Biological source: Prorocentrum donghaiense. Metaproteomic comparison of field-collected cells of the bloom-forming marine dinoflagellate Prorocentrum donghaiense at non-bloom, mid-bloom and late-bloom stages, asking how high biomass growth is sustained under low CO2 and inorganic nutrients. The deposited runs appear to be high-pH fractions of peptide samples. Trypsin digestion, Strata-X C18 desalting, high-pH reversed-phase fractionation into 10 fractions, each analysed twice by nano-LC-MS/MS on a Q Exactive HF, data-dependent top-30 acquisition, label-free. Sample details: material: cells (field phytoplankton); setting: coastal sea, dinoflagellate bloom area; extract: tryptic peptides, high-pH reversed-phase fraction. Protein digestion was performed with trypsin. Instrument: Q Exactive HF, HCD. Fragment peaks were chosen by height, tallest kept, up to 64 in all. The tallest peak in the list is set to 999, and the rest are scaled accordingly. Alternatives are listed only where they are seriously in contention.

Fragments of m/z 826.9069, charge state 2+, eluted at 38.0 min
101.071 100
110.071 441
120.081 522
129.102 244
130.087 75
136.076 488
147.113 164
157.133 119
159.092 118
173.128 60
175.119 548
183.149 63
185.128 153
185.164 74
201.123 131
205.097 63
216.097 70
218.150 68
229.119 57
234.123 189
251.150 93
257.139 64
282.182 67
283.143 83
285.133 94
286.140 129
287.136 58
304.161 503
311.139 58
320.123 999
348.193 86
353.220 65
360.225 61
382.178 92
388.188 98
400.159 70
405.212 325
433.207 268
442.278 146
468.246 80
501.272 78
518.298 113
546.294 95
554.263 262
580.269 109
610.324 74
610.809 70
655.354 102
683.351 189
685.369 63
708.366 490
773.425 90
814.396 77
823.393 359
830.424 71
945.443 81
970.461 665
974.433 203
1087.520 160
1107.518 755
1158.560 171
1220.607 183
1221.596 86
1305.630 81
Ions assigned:
mz,ion
320.123,b3+
1107.518,y8+
970.461,y7+
175.119,y1+
120.081,F immonium
304.161,y2+
708.366,y5+
110.071,H immonium
823.393,y6+
405.212,a4+
433.207,b4+
554.263,y8++
683.351,b6+
1220.607,b10+
201.123,int. DL-CO
286.140,int. GDL
518.298,a5+
580.269,y4+
655.354,a6+
546.294,b5+
285.133,int. HF
251.150,int. LH
945.443,b8+
830.424,b7+
610.809,b10++
400.159,int. HFD
257.139,int. HF-CO
205.097,b2+
287.136,y2-NH3+
229.119,int. DL
Top candidate: FGDLLHFDKFEER (99%)
PTMs: none
Elemental formula: C77H109N19O22
Bond coverage: 11 of 12
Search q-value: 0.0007
Protein: Adenylosuccinate synthetase (PCOR1329_LOCUS75321, A0ABN9XFA3)
Location: 61-73
Precursor neutral mass: 1651.799 Da
Order taken from the database: F1-G2